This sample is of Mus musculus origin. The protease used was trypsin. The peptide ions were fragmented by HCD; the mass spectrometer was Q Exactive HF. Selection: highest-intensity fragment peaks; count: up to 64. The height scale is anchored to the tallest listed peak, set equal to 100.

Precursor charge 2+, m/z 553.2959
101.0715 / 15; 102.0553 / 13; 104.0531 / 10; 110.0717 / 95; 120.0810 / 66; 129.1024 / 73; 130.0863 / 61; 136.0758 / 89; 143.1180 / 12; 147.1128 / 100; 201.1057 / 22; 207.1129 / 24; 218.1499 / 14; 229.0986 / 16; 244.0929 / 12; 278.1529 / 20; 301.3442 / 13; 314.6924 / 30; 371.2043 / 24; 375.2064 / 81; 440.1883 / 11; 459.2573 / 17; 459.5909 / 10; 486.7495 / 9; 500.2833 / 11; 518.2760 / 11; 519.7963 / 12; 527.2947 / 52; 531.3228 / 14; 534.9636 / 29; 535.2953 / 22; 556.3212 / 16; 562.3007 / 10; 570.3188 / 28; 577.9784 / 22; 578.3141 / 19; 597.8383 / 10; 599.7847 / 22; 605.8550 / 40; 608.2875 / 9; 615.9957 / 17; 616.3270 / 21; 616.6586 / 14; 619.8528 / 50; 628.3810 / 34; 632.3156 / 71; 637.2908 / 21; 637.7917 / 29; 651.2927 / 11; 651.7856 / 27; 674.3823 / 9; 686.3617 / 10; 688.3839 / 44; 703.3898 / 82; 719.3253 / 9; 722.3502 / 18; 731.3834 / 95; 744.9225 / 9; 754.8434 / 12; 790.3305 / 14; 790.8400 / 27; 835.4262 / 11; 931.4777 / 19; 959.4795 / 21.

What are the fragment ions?
147.1128: y1 +K | 278.1529: y2 +M | 375.2064: y3 +P | 371.2043: b3 +RVD | 518.2760: b4 +F | 632.3156: b5 +N | 731.3834: b6 +V | 959.4795: b8 +PM | 129.1024: y1-H2O | 130.0863: y1-NH3 | 931.4777: y8-H2O | 703.3898: a6 | 104.0531: Imm-M | 120.0810: Imm-F

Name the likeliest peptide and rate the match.
* RVDFNVPMK (99%)